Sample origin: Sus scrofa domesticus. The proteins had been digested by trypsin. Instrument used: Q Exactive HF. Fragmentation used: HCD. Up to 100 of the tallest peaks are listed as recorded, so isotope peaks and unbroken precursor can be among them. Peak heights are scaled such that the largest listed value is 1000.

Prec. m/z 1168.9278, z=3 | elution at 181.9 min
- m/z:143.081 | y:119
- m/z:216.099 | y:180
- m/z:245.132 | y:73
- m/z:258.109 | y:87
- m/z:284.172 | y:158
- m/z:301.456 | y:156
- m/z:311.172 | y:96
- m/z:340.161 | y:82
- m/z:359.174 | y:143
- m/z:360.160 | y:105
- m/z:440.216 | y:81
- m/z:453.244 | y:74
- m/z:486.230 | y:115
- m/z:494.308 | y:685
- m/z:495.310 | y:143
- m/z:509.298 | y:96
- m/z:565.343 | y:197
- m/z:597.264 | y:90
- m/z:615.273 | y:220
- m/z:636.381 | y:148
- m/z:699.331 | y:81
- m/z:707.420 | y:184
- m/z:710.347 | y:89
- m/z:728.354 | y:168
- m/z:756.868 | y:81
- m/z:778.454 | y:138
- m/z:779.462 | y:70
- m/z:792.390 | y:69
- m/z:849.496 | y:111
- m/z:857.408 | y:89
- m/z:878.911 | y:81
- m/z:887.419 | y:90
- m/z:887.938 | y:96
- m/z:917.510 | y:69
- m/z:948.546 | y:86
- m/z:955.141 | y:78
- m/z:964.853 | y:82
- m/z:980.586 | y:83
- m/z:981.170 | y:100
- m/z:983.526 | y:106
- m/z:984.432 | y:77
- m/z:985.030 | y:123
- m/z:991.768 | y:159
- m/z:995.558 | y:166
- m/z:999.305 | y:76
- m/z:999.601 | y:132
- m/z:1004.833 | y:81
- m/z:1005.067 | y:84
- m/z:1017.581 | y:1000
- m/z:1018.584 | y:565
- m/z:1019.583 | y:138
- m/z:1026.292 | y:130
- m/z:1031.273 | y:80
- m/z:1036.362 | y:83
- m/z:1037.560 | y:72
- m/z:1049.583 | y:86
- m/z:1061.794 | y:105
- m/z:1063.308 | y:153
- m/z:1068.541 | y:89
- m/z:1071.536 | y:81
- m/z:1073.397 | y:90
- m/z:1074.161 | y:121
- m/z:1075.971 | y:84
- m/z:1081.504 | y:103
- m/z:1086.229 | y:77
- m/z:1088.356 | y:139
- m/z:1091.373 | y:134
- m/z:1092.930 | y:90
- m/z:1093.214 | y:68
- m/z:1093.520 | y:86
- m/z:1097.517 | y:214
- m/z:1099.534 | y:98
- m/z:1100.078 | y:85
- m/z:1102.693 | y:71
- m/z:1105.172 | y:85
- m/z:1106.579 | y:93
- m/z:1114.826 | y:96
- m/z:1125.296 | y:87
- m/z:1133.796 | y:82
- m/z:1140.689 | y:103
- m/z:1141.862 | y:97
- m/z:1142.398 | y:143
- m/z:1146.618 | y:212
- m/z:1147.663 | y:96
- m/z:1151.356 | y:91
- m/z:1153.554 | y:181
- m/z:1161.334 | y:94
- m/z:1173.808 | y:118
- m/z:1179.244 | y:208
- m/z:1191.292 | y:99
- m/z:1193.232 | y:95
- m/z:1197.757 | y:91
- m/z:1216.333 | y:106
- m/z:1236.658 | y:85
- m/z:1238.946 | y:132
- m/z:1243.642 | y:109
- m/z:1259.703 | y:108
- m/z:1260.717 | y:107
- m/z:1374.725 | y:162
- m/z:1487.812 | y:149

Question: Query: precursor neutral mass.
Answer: 3503.762 Da = 3 × (m/z − 1.00728).

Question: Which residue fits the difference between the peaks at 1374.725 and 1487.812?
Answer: For a gap of 113.087, the match is leucine or isoleucine (L/I), with residue mass 113.084.

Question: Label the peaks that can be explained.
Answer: {"143.08": "b2", "284.17": "y2", "311.17": "int. PAAA", "340.16": "b4-H2O", "359.17": "int. LNM", "360.16": "int. MLD", "453.24": "int. PAAAAA", "486.23": "b5", "494.31": "y4", "495.31": "y4 iso1", "509.30": "y11^2", "565.34": "y5", "597.26": "b6-H2O", "615.27": "b6", "636.38": "y6", "707.42": "y7", "710.35": "b7-H2O", "728.35": "b7", "778.45": "y8", "779.46": "y8 iso1", "849.50": "y9", "857.41": "b8", "1017.58": "y11", "1018.58": "y11 iso1", "1019.58": "y11 iso2", "1146.62": "y12", "1259.70": "y13", "1260.72": "y13 iso1", "1374.73": "y14", "1487.81": "y15"}

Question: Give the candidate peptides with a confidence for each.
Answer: AASQQEIEQSIETLNMLMLDLEPAAAAAAPLHK, probability 0.99